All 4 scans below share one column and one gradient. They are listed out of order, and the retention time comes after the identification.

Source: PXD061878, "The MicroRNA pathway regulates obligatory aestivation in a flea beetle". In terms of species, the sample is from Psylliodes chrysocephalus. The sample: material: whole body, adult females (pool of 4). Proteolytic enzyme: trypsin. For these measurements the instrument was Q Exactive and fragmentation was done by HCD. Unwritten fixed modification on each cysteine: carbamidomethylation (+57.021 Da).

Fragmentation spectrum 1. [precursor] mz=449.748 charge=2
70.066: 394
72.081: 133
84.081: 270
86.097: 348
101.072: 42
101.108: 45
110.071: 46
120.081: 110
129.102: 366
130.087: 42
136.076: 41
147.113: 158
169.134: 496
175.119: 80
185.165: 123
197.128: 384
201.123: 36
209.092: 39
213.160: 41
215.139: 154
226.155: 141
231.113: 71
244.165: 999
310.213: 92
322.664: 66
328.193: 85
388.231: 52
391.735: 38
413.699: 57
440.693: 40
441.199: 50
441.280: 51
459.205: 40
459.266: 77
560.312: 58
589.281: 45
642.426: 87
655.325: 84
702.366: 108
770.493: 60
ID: PVLTEDPK
ID confidence: highly likely, 90%
Also possible: n/a
Assignments: 70.066 Imm-P, 72.081 Imm-V, 84.081 Imm-K-NH3, 86.097 Imm-L/I, 101.108 Imm-K, 129.102 y1-H2O, 130.087 y1-NH3, 147.113 y1, 169.134 a2, 185.165 internal VL-CO, 197.128 b2, 213.160 internal VL, 215.139 internal LT, 226.155 y2-H2O, 244.165 y2, 310.213 b3, 459.205 internal LTED, 589.281 y5, 655.325 b6, 702.366 y6
Recorded at 18.0 min

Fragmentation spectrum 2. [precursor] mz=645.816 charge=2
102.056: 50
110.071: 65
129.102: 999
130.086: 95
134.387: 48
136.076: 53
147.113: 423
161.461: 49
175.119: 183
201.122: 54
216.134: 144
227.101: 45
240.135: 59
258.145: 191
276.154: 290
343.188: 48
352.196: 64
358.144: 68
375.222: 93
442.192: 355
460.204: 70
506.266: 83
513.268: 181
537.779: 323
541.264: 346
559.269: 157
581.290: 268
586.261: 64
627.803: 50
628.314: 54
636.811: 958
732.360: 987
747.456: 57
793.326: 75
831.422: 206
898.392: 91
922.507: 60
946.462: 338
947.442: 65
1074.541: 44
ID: ESKDVPEMVEK
ID confidence: almost certain, 99%
Also possible: n/a
Assignments: 102.056 a1, 129.102 y1-H2O, 130.086 y1-NH3, 147.113 y1, 216.134 internal SK, 227.101 internal PE, 258.145 y2-H2O, 276.154 y2, 358.144 internal PEM, 375.222 y3, 442.192 b4-H2O, 460.204 b4, 506.266 y4, 537.779 y9(2+), 541.264 b5-H2O, 559.269 b5, 581.290 y10(2+), 636.811 parent-H2O(2+), 732.360 y6, 831.422 y7, 898.392 b8-H2O, 946.462 y8, 1074.541 y9
Recorded at 17.7 min

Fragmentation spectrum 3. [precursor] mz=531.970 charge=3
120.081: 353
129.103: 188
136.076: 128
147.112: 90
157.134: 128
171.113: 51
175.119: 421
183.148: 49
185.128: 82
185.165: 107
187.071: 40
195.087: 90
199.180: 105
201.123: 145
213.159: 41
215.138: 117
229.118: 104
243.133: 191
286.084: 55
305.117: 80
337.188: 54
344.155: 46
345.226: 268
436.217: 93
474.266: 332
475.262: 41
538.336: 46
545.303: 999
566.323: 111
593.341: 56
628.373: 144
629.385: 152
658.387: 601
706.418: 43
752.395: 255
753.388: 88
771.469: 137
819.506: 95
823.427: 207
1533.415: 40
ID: PLANGIADALLAEGIR
ID confidence: almost certain, 99%
Also possible: n/a
Assignments: 157.134 internal LA-CO, 171.113 internal GI, 175.119 y1, 183.148 a2, 185.128 internal LA, 187.071 internal AD, 345.226 y3, 436.217 b5-NH3, 474.266 y4, 538.336 a6, 545.303 y5, 566.323 b6, 658.387 y6, 752.395 b8, 771.469 y7, 823.427 b9
Recorded at 71.5 min

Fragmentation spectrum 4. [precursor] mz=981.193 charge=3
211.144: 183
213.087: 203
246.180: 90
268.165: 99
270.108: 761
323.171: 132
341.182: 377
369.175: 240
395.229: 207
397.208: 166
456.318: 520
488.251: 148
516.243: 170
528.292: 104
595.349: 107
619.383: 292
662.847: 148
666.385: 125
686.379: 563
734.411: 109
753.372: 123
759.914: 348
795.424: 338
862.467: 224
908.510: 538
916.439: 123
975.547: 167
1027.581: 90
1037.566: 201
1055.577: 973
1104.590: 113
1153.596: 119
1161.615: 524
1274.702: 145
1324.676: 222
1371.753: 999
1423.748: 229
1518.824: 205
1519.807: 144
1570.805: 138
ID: PPTVSIAELFPDGVFPIGEIQDYPLVK
ID confidence: almost certain, 99%
Also possible: n/a
Assignments: 211.144 internal PI, 213.087 internal PD, 246.180 y2, 268.165 a3, 270.108 internal PDG, 369.175 internal PDGV, 395.229 b4, 397.208 internal PIGE, 456.318 y4, 516.243 internal PDGVF, 595.349 b6, 619.383 y5, 666.385 b7, 686.379 y12(2+), 734.411 y6, 759.914 y13(2+), 795.424 b8, 862.467 y7, 908.510 b9, 975.547 y8, 1027.581 a10, 1037.566 b10-H2O, 1055.577 b10, 1104.590 y9, 1161.615 y10, 1274.702 y11, 1324.676 b13, 1371.753 y12, 1423.748 b14, 1518.824 y13, 1570.805 b15
Recorded at 91.5 min